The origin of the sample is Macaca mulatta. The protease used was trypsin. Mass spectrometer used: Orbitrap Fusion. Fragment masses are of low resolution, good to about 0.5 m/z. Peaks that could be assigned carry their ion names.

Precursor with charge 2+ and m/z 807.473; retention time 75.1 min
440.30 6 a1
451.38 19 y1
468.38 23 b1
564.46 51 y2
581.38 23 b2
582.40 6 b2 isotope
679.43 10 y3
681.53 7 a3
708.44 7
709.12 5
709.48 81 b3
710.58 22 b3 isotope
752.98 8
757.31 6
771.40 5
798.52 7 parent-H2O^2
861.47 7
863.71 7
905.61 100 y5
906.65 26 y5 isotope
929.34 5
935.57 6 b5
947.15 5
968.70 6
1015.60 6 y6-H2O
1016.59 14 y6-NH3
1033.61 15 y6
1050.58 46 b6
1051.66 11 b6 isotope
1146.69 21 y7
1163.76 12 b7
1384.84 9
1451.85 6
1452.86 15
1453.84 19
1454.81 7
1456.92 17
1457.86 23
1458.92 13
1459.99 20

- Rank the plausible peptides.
    [+304.2071]-YLQPEDLK[+304.2071], firm

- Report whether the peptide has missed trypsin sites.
  No.

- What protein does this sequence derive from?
  Peptidase M20 domain containing 1 (PM20D1, A0A5F7ZJ41), residues 454 to 461; number of other genes with the same peptide: 1.